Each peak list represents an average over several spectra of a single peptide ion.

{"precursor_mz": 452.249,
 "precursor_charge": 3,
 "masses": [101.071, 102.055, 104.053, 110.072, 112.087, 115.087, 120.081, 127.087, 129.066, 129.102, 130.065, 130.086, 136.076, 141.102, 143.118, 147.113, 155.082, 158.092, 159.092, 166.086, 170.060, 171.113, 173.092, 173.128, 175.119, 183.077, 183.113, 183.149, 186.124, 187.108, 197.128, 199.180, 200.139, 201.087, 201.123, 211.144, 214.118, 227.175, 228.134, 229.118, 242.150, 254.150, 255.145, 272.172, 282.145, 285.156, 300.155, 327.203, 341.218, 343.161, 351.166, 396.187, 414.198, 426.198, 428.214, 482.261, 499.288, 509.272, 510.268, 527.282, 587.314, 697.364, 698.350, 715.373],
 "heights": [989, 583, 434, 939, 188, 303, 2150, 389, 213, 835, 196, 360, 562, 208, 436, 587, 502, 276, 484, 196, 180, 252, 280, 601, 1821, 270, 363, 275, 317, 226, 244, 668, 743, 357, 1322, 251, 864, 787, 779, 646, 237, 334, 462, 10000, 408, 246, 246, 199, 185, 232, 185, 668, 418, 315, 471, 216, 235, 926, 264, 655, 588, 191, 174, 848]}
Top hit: EAVNLIQSLDPR [almost certain, 99%]
Modifications: none
Calculated mass: 1353.7252 Da
Matched intensity: 72%
From protein: RNA polymerase sigma-54 factor (rpoN, P24255)
Peak assignments:
101.071  imm(Q)
102.055  a1+
112.087  imm(R-NH3)
143.118  internal AV-CO
158.092  y1-NH3+
171.113  internal AV
173.092  a2+
173.128  internal SL-CO
175.119  y1+
183.077  b2-H2O+
183.113  internal SL-H2O
186.124  internal VN-CO
199.180  internal LI-CO
200.139  internal NL-CO
201.087  b2+
201.123  internal SL
214.118  internal VN
227.175  internal LI
228.134  internal NL
229.118  internal LD
242.150  internal IQ
255.145  y2-NH3+
272.172  y2+
282.145  b3-H2O+
285.156  y5-H2O++
300.155  b3+
327.203  internal VNL
341.218  internal NLI
396.187  b4-H2O+
414.198  b4+
499.288  a5+
509.272  b5-H2O+
510.268  b5-H2O+ M+1
527.282  b5+
587.314  y5+
697.364  y6-H2O+
698.350  y6-NH3+
715.373  y6+

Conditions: organism=Escherichia coli. Frag. method: HCD.